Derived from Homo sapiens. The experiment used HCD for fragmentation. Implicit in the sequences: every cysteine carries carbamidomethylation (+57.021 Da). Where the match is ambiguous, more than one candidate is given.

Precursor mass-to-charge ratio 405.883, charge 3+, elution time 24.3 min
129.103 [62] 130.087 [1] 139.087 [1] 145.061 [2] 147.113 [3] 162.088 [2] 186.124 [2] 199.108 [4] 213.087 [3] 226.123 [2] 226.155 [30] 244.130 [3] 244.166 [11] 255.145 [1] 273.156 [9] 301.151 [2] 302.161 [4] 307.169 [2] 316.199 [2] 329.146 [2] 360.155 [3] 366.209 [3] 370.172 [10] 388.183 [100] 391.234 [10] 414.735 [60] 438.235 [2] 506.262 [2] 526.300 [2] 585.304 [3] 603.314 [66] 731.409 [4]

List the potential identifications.
SGKDPKPDFPK (confidence 99%)

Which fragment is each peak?
y1-18 = 129.10, y1-17 = 130.09, b2 = 145.06, y1 = 147.11, int GK = 186.12, int DP = 213.09, y2-18 = 226.16, int KD = 244.13, y2 = 244.17, b3-18 = 255.15, b3 = 273.16, int GKD = 301.15, y5^2 = 302.16, b6^2 = 307.17, int PDF = 360.16, y6^2 = 366.21, b4-18 = 370.17, b4 = 388.18, y3 = 391.23, y7^2 = 414.74, int DPKP = 438.24, y4 = 506.26, y5-18 = 585.30, y5 = 603.31, y6 = 731.41

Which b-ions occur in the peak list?
b2, b3, b4 and b6.

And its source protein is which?
Uncharacterized protein C5orf46 (C5orf46, Q6UWT4), residues 37 to 47.